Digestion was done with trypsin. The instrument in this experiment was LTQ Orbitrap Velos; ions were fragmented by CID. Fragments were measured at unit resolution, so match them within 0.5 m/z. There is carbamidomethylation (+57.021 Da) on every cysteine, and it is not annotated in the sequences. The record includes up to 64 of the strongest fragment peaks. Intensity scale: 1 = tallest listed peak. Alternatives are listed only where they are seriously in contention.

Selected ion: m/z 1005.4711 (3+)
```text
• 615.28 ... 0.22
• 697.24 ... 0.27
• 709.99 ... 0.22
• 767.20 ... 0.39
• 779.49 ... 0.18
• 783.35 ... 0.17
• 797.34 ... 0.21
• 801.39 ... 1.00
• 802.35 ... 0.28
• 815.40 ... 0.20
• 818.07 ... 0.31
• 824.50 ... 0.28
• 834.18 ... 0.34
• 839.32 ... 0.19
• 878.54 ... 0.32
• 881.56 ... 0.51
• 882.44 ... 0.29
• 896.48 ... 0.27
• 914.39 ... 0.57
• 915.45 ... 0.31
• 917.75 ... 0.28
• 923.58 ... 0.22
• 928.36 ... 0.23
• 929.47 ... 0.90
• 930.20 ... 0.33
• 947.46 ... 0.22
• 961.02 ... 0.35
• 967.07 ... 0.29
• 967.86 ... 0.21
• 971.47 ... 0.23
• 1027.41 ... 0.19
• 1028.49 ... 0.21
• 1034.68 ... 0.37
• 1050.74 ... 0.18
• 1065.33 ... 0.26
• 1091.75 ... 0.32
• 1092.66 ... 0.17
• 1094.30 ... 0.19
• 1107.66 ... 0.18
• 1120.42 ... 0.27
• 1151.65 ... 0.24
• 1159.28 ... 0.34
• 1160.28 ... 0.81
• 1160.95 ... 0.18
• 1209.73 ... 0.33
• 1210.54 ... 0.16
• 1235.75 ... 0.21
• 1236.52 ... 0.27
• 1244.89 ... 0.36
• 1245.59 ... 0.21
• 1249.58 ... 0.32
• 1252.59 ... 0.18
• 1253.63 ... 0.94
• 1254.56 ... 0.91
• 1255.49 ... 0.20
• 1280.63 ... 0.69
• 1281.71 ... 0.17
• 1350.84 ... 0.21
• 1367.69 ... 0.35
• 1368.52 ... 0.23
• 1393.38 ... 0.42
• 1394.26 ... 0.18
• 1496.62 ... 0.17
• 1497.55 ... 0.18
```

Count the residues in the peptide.
The peptide is 26 residues long.

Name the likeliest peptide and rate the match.
DNPEAAVHIFEGTHENPELIWNDNSR[Label:13C(6)15N(4)] (very high)

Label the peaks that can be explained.
615.28	y5
801.39	y6
914.39	y7
1027.41	y8
1253.63	y10
1367.69	y11
1496.62	y12
961.02	y16++
1034.68	y17++
1244.89	y21++
1393.38	y24++
697.24	b7
947.46	b9
1280.63	b12
824.50	b15++
881.56	b16++
930.20	b17++
1107.66	b20++
783.35	y6-H2O
815.40	b15-H2O++
1252.59	a12
896.48	y15++ or y7-H2O
929.47	b9-H2O or y24+++
802.35	y6 M+1
915.45	y7 M+1
1254.56	y10 M+1
1281.71	b12 M+1
1368.52	y11 M+1
1497.55	y12 M+1

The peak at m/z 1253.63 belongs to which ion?
At m/z 1253.63 the ion is y10, which denotes the last 10 residues (PELIWNDNSR), charge 1+.

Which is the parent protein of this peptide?
DnaJ homolog subfamily C member 13 (DNAJC13, O75165), residues 1910 to 1935.

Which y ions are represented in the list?
y5, y6, y7, y8, y10, y11, y12, y16, y17, y21 and y24.

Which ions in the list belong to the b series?
b7, b9, b12, b15, b16, b17 and b20.